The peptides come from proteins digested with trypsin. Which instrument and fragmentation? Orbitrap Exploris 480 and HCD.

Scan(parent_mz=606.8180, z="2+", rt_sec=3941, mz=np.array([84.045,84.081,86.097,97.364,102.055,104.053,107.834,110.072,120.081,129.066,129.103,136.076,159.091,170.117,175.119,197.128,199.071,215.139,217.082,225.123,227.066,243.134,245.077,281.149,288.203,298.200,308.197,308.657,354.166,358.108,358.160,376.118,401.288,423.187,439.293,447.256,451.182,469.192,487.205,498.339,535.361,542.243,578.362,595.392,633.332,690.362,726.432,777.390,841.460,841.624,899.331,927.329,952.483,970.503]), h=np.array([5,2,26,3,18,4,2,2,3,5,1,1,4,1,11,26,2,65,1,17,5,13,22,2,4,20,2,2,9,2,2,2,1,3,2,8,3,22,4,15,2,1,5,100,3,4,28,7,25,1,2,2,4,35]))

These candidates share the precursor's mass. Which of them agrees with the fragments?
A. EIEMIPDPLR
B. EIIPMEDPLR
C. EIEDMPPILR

C, that is, EIEDMPPILR. Count the b and y ions that match: 5 for A, 4 for B and 11 for C.

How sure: 99%
Interpreted peaks: y1 (175.119) | y2 (288.203) | y3 (401.288) | y4 (498.339) | y5 (595.392) | y5²⁺ (298.200) | y6 (726.432) | y7 (841.460) | y8 (970.503) | b2 (243.134) | b4 (487.205) | y5-NH3 (578.362) | y8-H2O (952.483) | b2-H2O (225.123) | b3-H2O (354.166) | b4-H2O (469.192) | a1 (102.055) | a2 (215.139) | ED-CO internal (217.082) | ED-H2O internal (227.066) | ED internal (245.077) | PPI internal (308.197) | EDM-H2O internal (358.108) | IED internal (358.160) | EDM internal (376.118) | imm E-H2O (84.045) | imm L/I (86.097) | imm M (104.053)